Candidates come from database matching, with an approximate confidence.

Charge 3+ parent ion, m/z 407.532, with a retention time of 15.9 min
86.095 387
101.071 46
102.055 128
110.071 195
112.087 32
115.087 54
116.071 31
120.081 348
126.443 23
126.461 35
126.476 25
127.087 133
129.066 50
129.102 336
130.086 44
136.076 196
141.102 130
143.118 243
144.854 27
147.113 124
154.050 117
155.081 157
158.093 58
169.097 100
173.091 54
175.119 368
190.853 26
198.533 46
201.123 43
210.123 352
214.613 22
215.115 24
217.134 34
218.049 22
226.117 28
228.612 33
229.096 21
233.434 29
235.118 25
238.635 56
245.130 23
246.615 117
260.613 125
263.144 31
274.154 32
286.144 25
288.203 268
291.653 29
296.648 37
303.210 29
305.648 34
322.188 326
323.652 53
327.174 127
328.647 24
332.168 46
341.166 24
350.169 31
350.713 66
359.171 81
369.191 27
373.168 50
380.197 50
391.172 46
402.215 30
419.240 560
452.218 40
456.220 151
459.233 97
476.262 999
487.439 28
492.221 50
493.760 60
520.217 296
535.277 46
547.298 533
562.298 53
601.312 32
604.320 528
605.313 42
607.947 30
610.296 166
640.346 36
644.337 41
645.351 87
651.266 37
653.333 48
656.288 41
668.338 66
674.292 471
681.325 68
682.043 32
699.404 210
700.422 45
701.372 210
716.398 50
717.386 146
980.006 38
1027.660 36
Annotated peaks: 101.071 internal GA-CO, 102.055 Imm-E, 112.087 Imm-R-NH3, 120.081 Imm-F, 127.087 internal PG-CO, 129.066 internal GA, 155.081 internal PG, 158.093 y1-NH3, 175.119 y1, 210.123 y3 2+, 217.134 internal PF-CO, 226.117 internal PGA, 238.635 y4 2+, 245.130 internal PF, 260.613 b4 2+, 274.154 y5 2+, 322.188 y2, 328.647 b6-H2O 2+, 373.168 b7 2+, 391.172 b3, 402.215 y3-NH3, 419.240 y3, 456.220 b4-CH4SO, 459.233 y4-NH3, 476.262 y4, 492.221 a4, 493.760 y9 2+, 520.217 b4, 547.298 y5, 604.320 y6, 610.296 b6-CH4SO, 656.288 b6-H2O, 674.292 b6, 701.372 y7
Top hit: SM(ox)REPGAGPFR
ID confidence: 99%
Mods: oxidation on M2; Bond coverage: 9 of 10; From protein: GA4 desaturase (SMACR_08858, A0A8S8ZFC6); Residues: 78-88; Order not fixed by the main ion series: S1-M2

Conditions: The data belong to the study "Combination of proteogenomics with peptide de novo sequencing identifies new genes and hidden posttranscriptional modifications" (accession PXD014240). The sample is from Sordaria macrospora. The sample: strain: R19027 (wild type); genotype: wild type; genome: PRJNA391581; material: mycelium; time: 7 days; medium: BMM liquid medium; method: trypsin digestion, pH 8. Cleaved with trypsin.